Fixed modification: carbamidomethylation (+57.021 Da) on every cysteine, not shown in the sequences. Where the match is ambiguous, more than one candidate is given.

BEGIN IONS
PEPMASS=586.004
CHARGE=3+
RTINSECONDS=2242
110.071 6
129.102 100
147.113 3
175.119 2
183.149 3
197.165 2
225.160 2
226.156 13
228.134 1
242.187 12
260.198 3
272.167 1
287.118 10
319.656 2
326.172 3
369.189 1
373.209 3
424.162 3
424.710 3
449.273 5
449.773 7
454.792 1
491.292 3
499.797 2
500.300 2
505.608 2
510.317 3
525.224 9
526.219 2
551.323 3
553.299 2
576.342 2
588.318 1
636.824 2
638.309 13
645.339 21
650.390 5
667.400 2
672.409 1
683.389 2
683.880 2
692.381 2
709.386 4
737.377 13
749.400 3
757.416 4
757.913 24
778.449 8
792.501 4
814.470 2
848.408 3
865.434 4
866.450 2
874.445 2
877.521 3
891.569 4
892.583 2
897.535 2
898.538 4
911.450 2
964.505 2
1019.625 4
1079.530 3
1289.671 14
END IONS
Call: LKPKPIDVQVITHHM (confidence 98%)
Modifications: none
Monoisotopic mass: 1754.9865 Da
Intensity explained: 51%
Backbone bonds with an ion: 10 of 14
Protein: Actin-related protein 3 (Actr3, Q99JY9)
Protein positions: 358-372
Neutral mass: 1754.990 Da
Order not fixed by the main ion series: L1-K2, P5-I6, T12-H13, H14-M15
Fragment ions: 287.12 [y2], 525.22 [y4], 638.31 [y5], 319.66 [y5^2], 737.38 [y6], 369.19 [y6^2], 865.43 [y7], 964.51 [y8], 1079.53 [y9], 1289.67 [y11], 645.34 [y11^2], 709.39 [y12^2], 757.91 [y13^2], 505.61 [y13^3], 242.19 [b2], 792.50 [b7], 891.57 [b8], 1019.63 [b9], 510.32 [b9^2], 848.41 [y7-NH3], 424.71 [y7-NH3^2], 636.82 [y11-NH3^2], 749.40 [y13-NH3^2], 225.16 [b2-NH3], 226.16 [KP internal], 228.13 [VQ internal], 326.17 [PID internal], 551.32 [PKPID internal], 553.30 [PIDVQ internal], 650.39 [PKPIDV internal], 110.07 [imm(H)]

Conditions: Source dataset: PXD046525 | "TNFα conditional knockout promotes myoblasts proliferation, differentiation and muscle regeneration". The sample comes from Mus musculus. The study asks how loss of TNFα in muscle affects myoblast differentiation and which proteins in the TNFα pathway change. Primary myoblasts from floxed control and TNFα conditional knockout mice were differentiated for 2 days, and their nuclear and cytoplasmic proteins were profiled separately. Experimental condition: material: primary myoblasts; genotype: floxed control (Tnf flox); time: 2 days differentiation; extract: nuclear protein fraction. Peptides were produced with trypsin as the protease. Recorded with HCD fragmentation (instrument: Orbitrap Exploris 480).